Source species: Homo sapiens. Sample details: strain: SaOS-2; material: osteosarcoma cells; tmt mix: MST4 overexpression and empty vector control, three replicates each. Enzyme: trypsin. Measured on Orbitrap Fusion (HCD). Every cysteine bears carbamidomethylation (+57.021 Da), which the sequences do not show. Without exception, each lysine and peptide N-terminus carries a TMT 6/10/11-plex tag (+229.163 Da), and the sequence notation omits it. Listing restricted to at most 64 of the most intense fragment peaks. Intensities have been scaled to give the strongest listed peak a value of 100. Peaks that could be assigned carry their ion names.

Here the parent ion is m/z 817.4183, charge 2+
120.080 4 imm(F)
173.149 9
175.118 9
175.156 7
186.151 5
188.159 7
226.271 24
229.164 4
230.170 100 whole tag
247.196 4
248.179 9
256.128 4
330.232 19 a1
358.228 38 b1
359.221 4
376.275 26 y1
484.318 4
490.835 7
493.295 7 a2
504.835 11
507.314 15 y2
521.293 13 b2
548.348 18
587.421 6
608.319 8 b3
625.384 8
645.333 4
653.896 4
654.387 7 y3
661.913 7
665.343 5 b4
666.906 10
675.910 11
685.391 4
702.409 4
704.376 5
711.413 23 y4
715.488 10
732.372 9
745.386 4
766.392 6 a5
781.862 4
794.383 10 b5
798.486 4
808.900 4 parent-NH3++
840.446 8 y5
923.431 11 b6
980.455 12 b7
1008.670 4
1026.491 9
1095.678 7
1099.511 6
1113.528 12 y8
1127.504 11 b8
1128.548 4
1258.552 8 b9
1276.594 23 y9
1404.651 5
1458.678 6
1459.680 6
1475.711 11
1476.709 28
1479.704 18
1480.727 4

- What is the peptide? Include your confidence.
  QYSGEEGFMK - 0.99

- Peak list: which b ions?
  b1, b2, b3, b4, b5, b6, b7, b8 and b9.